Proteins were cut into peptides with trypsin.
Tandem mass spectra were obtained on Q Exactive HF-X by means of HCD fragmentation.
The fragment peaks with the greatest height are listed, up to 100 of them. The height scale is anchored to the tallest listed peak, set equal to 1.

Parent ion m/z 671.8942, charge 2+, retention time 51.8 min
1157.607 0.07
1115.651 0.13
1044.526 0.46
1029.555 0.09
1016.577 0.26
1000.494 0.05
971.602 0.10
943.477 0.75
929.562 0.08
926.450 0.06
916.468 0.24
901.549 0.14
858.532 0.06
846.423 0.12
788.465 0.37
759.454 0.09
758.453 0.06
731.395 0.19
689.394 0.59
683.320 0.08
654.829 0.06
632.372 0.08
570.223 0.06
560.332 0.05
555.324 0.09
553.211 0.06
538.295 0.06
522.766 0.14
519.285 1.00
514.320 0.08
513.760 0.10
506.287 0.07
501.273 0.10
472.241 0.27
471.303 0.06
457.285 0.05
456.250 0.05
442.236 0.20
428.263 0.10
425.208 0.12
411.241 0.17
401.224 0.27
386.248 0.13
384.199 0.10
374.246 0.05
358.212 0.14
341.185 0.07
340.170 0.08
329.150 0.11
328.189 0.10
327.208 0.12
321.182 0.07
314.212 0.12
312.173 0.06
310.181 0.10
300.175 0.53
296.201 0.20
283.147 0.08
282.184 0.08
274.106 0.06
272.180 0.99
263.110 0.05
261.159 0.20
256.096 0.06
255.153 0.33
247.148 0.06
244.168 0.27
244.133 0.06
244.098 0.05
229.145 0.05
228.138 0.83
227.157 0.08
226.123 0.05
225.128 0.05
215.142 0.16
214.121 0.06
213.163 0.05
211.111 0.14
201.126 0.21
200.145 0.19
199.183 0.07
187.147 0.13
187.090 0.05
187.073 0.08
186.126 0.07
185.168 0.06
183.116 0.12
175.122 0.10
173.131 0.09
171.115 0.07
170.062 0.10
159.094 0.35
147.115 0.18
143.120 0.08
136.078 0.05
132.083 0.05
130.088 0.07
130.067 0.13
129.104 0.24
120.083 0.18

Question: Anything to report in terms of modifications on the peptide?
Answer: No, none to report.

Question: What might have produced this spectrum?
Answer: LNVDLVGIPTSSK - 0.99

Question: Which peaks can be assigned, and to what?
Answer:
519.29  y5
228.14  b2
689.39  y7
788.47  y8
1016.58  y10
129.10  y1-H2O
442.24  b4
200.15  a2
147.12  y1
211.11  b2-NH3
901.55  y9
1115.65  y11
425.21  b4-NH3
327.21  b3
329.15  int NVD
501.27  y5-H2O
328.19  int VDL
310.18  b3-NH3
555.32  b5
632.37  y6
130.09  y1-NH3
321.18  y3
538.30  b5-NH3
Likely also present: WLTPDGNWINK [z=2] - y2 261.16, b2 300.18, y3 374.25, b3 401.22, y4 560.33, y6 731.40, y7 846.42, y8 943.48, y9 1044.53, y10 1157.61